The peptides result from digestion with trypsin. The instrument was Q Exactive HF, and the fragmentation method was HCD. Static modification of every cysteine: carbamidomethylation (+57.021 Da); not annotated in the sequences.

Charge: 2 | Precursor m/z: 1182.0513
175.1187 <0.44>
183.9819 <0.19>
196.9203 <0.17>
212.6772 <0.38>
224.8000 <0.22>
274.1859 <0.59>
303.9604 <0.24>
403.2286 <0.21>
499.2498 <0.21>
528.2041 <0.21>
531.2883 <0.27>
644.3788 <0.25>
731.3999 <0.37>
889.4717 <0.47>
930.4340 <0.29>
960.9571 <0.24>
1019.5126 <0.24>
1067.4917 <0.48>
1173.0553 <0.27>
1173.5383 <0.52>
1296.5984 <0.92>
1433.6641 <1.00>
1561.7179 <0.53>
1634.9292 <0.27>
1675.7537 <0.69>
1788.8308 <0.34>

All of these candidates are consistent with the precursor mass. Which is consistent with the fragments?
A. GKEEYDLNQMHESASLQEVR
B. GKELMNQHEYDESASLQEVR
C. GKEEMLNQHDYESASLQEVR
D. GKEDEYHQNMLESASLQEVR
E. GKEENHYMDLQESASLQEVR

Choice C, GKEEMLNQHDYESASLQEVR. Matched ions (b and y): 7 for A, 9 for B, 14 for C, 7 for D and 7 for E.

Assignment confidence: 0.99
Ion assignments:
y1+ 175.1187
y2+ 274.1859
y3+ 403.2286
y4+ 531.2883
y5+ 644.3788
y6+ 731.3999
y8+ 889.4717
b8+ 930.4340
b9+ 1067.4917
precursor-H2O++ 1173.0553
precursor-NH3++ 1173.5383
y11+ 1296.5984
y12+ 1433.6641
y13+ 1561.7179
y14+ 1675.7537
y15+ 1788.8308